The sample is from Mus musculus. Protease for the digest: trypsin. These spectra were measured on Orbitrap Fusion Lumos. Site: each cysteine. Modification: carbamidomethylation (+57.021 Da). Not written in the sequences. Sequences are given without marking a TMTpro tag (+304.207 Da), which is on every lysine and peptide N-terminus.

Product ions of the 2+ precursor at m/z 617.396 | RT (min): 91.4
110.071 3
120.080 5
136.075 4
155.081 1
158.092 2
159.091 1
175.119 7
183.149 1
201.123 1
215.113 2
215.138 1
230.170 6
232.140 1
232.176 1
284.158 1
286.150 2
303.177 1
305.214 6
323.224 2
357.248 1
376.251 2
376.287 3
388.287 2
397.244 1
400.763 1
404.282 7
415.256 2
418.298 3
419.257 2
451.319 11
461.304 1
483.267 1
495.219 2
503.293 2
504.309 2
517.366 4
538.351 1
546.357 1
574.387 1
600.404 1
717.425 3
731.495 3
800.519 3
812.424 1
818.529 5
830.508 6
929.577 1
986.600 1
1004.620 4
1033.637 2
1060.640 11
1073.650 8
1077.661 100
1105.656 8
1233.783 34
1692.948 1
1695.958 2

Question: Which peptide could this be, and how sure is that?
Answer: {"VITLSLAGR": "99%"}

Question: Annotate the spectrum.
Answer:
158.09 → y1-NH3
175.12 → y1
215.11 → y2-NH3
232.14 → y2
286.15 → y3-NH3
303.18 → y3
305.21 → whole tag
376.29 → a1
404.28 → b1
503.29 → y5
517.37 → b2
600.40 → b3-H2O
717.43 → y7
731.50 → b4
800.52 → b5-H2O
818.53 → b5
830.51 → y8
1233.78 → p